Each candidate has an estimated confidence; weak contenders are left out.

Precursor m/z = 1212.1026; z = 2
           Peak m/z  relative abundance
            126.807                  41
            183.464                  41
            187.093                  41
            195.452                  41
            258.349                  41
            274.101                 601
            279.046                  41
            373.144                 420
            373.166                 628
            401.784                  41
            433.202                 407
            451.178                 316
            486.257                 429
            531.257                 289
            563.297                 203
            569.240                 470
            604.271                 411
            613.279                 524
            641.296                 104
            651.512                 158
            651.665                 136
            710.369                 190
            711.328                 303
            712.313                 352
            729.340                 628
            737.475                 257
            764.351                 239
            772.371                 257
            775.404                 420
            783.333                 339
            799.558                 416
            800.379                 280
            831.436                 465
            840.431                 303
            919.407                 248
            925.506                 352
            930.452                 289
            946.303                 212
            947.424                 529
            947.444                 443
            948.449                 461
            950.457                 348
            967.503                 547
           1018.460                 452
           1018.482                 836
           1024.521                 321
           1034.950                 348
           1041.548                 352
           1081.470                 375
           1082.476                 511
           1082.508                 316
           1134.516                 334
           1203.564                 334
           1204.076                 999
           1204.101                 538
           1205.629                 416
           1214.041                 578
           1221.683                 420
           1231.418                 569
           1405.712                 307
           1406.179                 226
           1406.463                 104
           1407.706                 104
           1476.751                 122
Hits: {"ASDVLENAFAPLLDEQYDLATK": 0.90}
Modifications: none | Calculated monoisotopic mass: 2422.1904 Da | Precursor mass error: +0.1 ppm | Matched intensity: 29% | Source protein: Golgi phosphoprotein 3 (GOLPH3, Q9H4A6) | Position in protein: 245-266
Labelled peaks: 274.101 (b3); 373.166 (b4); 486.257 (b5); 710.369 (y6); 711.328 (b7-H2O); 712.313 (b7-NH3); 729.340 (b7); 800.379 (b8); 947.444 (b9); 948.449 (b9 isotope); 950.457 (y8-NH3); 1018.482 (b10); 1082.508 (y9); 1405.712 (y12); 1476.751 (y13)

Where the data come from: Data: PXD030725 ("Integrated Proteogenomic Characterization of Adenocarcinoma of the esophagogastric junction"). Source organism: Homo sapiens. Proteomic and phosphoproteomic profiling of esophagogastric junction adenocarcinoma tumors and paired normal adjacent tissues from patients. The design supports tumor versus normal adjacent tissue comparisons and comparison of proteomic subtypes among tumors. Experimental condition: material: esophagogastric junction tissue. Proteins were proteolysed with trypsin. MS instrument: autoflex.